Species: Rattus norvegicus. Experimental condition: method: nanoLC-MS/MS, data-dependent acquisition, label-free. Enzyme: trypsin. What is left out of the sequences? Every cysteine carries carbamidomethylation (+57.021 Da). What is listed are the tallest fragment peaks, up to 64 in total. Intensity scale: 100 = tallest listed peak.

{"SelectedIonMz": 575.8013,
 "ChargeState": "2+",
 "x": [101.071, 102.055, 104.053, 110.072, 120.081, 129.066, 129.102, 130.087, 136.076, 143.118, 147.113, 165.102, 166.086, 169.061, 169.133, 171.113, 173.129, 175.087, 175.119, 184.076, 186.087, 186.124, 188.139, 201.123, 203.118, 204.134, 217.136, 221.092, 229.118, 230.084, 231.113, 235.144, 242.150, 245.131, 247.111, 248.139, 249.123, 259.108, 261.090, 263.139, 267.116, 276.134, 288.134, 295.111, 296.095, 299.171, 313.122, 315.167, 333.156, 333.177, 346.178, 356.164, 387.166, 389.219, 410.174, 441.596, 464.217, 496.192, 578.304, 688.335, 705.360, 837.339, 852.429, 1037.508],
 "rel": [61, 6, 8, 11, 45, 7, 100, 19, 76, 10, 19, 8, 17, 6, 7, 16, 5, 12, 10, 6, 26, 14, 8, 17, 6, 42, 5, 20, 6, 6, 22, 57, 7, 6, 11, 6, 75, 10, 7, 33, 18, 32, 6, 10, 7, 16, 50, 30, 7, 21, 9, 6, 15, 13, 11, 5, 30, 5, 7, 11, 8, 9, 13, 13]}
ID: IGQFQLMQ[+0.9840]GK
Probability: 0.99
Modified residues: deamidation on Q8; Molecular formula: C51H83N13O15S; Error: +2.4 ppm; Protein: Isovaleryl-CoA dehydrogenase, mitochondrial (Ivd, P12007); Residues: 317-326; Species: Rattus norvegicus; Neutral mass: 1149.588 Da; Order not shown by the fragments: Q5-L6
Annotated peaks: 129.102 = y1-H2O, 101.071 = imm Q, 120.081 = imm F, 204.134 = y2, 315.167 = y3-H2O, 464.217 = y4, 333.177 = y3, 147.113 = y1, 130.087 = y1-NH3, 299.171 = b3, 171.113 = b2, 186.124 = y2-H2O, 852.429 = y7, 1037.508 = y9, 389.219 = FQL internal, 688.335 = y6-NH3, 143.118 = a2, 705.360 = y6, 104.053 = imm M, 333.156 = GQF internal